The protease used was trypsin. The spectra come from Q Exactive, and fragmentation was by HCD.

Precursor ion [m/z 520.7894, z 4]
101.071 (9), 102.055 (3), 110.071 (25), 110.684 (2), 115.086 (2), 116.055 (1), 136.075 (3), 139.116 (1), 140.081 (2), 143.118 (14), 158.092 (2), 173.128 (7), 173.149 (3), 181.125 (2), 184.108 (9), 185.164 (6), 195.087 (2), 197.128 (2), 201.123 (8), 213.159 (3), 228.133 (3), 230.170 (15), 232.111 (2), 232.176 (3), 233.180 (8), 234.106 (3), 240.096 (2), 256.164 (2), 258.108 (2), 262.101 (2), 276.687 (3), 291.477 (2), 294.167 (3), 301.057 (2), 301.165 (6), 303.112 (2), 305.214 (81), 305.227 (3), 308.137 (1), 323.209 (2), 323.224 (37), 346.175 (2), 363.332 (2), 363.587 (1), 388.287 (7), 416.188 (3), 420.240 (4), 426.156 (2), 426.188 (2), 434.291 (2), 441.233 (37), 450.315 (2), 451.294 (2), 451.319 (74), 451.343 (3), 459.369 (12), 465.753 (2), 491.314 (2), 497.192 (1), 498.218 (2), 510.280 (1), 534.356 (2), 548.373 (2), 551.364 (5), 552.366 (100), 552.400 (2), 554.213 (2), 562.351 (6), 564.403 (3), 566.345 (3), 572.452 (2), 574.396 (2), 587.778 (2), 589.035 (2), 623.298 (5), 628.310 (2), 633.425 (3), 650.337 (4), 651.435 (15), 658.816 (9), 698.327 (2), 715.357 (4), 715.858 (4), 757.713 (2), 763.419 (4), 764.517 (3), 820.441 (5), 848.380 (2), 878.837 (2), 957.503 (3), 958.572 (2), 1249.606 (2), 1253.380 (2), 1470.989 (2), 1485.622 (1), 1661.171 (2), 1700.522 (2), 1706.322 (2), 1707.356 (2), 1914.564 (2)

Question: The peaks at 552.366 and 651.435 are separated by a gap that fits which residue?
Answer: gap=99.069; residue=valine (V); residue mass=99.068

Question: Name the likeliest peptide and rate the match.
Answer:
  HRVQELGHGC[Carbamidomethyl]AALVTK[TMTpro]: 99%

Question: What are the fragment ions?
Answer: 451.319 (y1+) | 552.366 (y2+) | 276.687 (y2++) | 651.435 (y3+) | 764.517 (y4+) | 294.167 (b2+) | 650.337 (b5+) | 763.419 (b6+) | 820.441 (b7+) | 957.503 (b8+) | 587.778 (b10++) | 623.298 (b11++) | 658.816 (b12++) | 715.357 (b13++) | 434.291 (y1-NH3+) | 534.356 (y2-H2O+) | 633.425 (y3-H2O+) | 256.164 (AAL internal) | 303.112 (C[Carbamidomethyl]AA internal) | 426.156 (HGC[Carbamidomethyl]A internal) | 101.071 (Imm-Q) | 102.055 (Imm-E) | 110.071 (Imm-H) | 305.214 (tag ion) | 715.858 (b13++ isotope)

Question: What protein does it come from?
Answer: Talin-1 (TLN1, Q9Y490), residues 1918 to 1933.

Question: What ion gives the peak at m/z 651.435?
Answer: It is y3+ at m/z 651.435: the last 3 residues (VTK), charge 1+.